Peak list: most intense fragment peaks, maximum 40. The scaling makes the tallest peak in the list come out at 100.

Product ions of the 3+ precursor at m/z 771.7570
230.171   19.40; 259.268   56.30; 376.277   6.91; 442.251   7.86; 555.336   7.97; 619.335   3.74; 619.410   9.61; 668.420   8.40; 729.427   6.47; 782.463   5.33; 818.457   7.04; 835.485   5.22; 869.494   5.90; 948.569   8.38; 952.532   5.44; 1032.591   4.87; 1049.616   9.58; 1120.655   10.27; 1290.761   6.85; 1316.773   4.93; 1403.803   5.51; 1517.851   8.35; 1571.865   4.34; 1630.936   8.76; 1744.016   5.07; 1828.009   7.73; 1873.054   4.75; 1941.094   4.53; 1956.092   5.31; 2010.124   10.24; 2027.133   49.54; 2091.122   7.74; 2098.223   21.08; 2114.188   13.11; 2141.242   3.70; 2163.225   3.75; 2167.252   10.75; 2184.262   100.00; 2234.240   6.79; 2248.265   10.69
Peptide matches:
* (tmt)-M(ox)EILNSM(ox)LATLSESRK(tmt) (0.90)
Modified residues: a TMT 6/10/11-plex tag on the N-terminus, oxidation on M1, oxidation on M7 and a TMT 6/10/11-plex tag on K16 | Formula: C92[13C]8H175N23[15N]2O32S2 | Monoisotopic mass: 2312.2485 Da | Precursor error: +0.3 ppm | Cleavages seen: 7 of 15 | Source protein: Polyribonucleotide nucleotidyltransferase (pnp, P50849)
Annotated peaks:
ion	m/z
whole tag	230.17
y1	376.28
b2-CH4SO	442.25
b3-CH4SO	555.34
b3	619.34
y3	619.41
b4-CH4SO	668.42
b5-CH4SO	782.46
y5-NH3	818.46
y5	835.49
b6-CH4SO	869.49
y6	948.57
y7-NH3	1032.59
y7	1049.62
y8	1120.66
y10-CH4SO	1316.77
y11-CH4SO	1403.80
y12-CH4SO	1517.85
y13-CH4SO	1630.94
y14-CH4SO	1744.02
y15-CH4SO	1873.05

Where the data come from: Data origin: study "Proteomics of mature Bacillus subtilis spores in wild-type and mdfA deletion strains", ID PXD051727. The sample was sourced from Bacillus subtilis PY79. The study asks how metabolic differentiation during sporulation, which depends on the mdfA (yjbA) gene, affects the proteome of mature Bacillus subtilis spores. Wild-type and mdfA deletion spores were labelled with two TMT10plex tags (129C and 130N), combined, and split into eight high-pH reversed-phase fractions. Sample conditions: strain: PY79; material: mature spores; extract: high pH reversed-phase peptide fraction; fraction: 6. The sample was digested using trypsin. Mass spectrometer used: Orbitrap Fusion.